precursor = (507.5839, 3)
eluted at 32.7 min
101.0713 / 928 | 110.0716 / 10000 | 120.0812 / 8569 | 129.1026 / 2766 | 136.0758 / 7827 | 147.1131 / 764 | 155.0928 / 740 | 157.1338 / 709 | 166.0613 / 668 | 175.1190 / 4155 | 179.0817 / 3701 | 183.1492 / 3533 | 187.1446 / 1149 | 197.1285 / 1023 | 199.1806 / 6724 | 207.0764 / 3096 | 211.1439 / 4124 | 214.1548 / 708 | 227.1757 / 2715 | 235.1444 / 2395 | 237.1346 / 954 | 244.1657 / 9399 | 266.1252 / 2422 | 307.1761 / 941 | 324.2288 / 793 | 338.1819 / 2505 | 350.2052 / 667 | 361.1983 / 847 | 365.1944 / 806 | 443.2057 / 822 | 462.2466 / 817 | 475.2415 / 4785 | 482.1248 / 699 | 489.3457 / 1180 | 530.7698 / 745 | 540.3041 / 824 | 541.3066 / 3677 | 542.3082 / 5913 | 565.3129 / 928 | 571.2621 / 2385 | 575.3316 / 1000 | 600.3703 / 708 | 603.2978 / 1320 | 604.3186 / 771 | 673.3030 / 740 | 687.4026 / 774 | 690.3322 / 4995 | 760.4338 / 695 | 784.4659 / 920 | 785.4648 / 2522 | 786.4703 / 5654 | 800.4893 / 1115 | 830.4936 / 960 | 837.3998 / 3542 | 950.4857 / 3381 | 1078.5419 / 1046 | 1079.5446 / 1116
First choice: (carb)-YVHQLFSQHYR, 0.90
Molecular formula: C70H97N21O18; Monoisotopic mass: 1519.7320 Da; Intensity explained: 50%; Bonds covered: 9 of 10; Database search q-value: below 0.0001; Source protein: Ras-related protein Rab-32 (Rab32, Q9CZE3); Protein positions: 43-53; Species: Mus musculus
Assigned peaks: 175.1190 y1, 338.1819 y2, 475.2415 y3, 603.2978 y4, 690.3322 y5, 837.3998 y6, 950.4857 y7, 1078.5419 y8, 207.0764 b1, 443.2057 b3, 571.2621 b4, 673.3030 y5-17, 530.7698 y8-18^2, 179.0817 a1, 237.1346 internal VH, 266.1252 internal HQ, 365.1944 internal VHQ, 101.0713 Q immonium, 110.0716 H immonium, 120.0812 F immonium, 136.0758 Y immonium, 1079.5446 y8 iso1

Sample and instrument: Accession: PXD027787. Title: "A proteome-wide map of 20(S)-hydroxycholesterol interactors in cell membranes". Sample origin: Mus musculus. Biotinylated probe pulldowns from NIH3T3 cell lysates; on-bead reduction, alkylation and trypsin digestion; C18 stage-tip desalting; TMT6/TMT10 labelling or label-free; Orbitrap Eclipse with real-time search and Q Exactive HF. Experimental condition: strain: NIH3T3; material: cell lysate; extract: biotinylated 20(S)-hydroxycholesterol probe pulldown. Proteins were cut into peptides with trypsin. Which fragmentation method? HCD.